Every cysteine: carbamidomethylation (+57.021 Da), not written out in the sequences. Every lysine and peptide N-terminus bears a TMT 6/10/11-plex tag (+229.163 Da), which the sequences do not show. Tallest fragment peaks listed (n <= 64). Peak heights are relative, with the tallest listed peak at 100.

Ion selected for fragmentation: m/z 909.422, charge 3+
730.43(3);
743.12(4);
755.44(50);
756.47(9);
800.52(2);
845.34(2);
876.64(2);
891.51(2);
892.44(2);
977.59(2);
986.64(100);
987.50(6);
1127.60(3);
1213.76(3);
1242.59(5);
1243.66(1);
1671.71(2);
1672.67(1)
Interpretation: APQEVEEDDGRSGAGEDPPMPASR
ID confidence: 60%
Close rivals: anything else (40%)
What each peak is:
730.43(3) ?;
743.12(4) y15(2+);
755.44(50) y7;
756.47(9) y7 isotope;
800.52(2) ?;
845.34(2) ?;
876.64(2) ?;
891.51(2) ?;
892.44(2) ?;
977.59(2) b17-H2O(2+);
986.64(100) b17(2+);
987.50(6) ?;
1127.60(3) ?;
1213.76(3) y23(2+);
1242.59(5) b9;
1243.66(1) b9 isotope;
1671.71(2) ?;
1672.67(1) ?

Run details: This one is from Homo sapiens. Digestion enzyme: trypsin. The peptide ions were fragmented by CID; the mass spectrometer was Orbitrap Fusion Lumos. Expect fragment mass errors of up to 0.5 m/z.